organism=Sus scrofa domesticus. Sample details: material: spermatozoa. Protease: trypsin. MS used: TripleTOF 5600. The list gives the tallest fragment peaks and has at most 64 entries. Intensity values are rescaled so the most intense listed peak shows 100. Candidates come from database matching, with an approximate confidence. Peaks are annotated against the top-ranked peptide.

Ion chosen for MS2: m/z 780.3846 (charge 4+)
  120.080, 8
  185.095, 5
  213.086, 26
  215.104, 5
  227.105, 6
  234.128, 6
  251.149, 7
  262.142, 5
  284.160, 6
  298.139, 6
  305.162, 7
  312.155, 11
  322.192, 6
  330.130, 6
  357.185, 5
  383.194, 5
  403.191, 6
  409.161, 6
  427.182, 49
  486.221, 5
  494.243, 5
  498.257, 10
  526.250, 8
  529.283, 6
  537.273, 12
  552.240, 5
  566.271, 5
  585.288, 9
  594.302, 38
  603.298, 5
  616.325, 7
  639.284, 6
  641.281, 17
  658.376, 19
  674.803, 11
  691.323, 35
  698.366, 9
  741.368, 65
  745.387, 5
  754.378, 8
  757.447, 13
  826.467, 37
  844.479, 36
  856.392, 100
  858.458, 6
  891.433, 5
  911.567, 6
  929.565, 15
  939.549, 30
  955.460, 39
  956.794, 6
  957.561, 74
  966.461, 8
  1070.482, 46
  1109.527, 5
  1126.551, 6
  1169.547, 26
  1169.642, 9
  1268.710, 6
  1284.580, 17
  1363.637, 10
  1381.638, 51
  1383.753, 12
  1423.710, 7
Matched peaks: 262.142 -> y2, 616.325 -> y6, 745.387 -> y7, 858.458 -> y8, 498.257 -> y9++, 1126.551 -> y10, 1423.710 -> y13, 956.794 -> y25+++, 251.149 -> b2, 494.243 -> b4, 754.378 -> b6, 891.433 -> b7, 526.250 -> b8++, 639.284 -> b10++, 674.803 -> b11++, 1109.527 -> y10-NH3, 1363.637 -> b24-H2O++, 120.080 -> F immonium
Ranking: {"LHDQLFHC(cam)PEALFSPSLMHLESPGIDK": "90%"}
Chemical formula: C140H212N36O41S2; Calculated monoisotopic mass: 3117.5052 Da; Mass error: +1.3 ppm; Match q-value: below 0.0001